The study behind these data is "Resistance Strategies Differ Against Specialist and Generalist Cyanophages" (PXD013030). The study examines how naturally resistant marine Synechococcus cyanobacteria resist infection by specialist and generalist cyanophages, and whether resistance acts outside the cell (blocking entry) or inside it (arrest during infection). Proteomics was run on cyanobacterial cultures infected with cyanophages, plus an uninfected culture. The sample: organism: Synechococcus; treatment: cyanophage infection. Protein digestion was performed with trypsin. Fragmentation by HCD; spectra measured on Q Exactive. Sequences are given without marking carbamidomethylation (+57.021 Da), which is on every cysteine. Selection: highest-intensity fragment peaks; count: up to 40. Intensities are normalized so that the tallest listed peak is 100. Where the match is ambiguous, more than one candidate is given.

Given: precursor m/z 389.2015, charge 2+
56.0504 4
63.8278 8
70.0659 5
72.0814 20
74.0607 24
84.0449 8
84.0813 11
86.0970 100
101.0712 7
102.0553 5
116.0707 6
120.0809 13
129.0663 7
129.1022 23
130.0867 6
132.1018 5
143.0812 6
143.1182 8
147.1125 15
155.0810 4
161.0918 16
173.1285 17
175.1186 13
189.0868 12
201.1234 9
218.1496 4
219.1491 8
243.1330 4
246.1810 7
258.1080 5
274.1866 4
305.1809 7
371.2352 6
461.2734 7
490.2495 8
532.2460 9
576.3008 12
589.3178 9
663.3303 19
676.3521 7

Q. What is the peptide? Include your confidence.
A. TSVDEVK, 0.99

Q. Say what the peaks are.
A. 74.0607 = a1; 129.1022 = y1-H2O; 72.0814 = immonium V; 161.0918 = a2; 147.1125 = y1; 189.0868 = b2; 84.0813 = immonium K-NH3; 589.3178 = y5; 84.0449 = immonium E-H2O; 490.2495 = y4; 676.3521 = y6; 246.1810 = y2; 130.0867 = y1-NH3; 102.0553 = immonium E

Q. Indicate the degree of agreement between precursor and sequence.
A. The error is -4.0 ppm, given a calculated m/z of 389.2031.

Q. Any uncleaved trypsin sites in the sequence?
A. Zero.

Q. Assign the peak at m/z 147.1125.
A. It is y1 at m/z 147.1125: the last residue (K), charge 1+.

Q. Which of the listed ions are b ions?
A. b2.